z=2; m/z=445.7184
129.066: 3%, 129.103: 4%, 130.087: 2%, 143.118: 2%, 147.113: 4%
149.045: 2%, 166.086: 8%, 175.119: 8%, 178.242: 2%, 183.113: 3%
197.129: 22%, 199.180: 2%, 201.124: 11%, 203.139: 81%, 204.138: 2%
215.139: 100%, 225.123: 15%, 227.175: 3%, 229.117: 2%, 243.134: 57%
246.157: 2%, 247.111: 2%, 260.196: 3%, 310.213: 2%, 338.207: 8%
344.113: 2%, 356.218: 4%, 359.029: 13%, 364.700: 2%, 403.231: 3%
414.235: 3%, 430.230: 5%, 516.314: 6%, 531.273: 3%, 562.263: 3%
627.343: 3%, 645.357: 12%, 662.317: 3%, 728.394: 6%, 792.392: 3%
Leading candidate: DLMTPEGK
Posterior probability: 0.90
Other possibilities: none
Molecular formula: C37H63N9O14S; Theoretical neutral mass: 889.4215 Da; Explained intensity: 9%; Bonds covered: 5 of 7; Protein: Asp/Glu racemase (Moth_0208, Q2RLZ6); Organism: Moorella thermoacetica; Observed mass: 889.422 Da; Order not fixed by the main ion series: D1-L2, P5-E6
Fragment assignments:
129.103 y1-H2O
130.087 y1-NH3
147.113 y1
201.124 a2
204.138 y2
229.117 b2
430.230 y4
531.273 y5
662.317 y6
Further peaks fit a co-eluting peptide: VM(+15.99)ELLDR, 2+, precursor 446.23. Ions: y1 175.119, b2 247.111, y3 403.231, y4 516.314, y5 645.357, y6 792.392

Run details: The sample originates from Moorella thermoacetica ATCC 39073. Recorded for this sample: strain: ATCC 39073. The digest was prepared with trypsin. For these measurements the instrument was Orbitrap Fusion Lumos and fragmentation was done by HCD.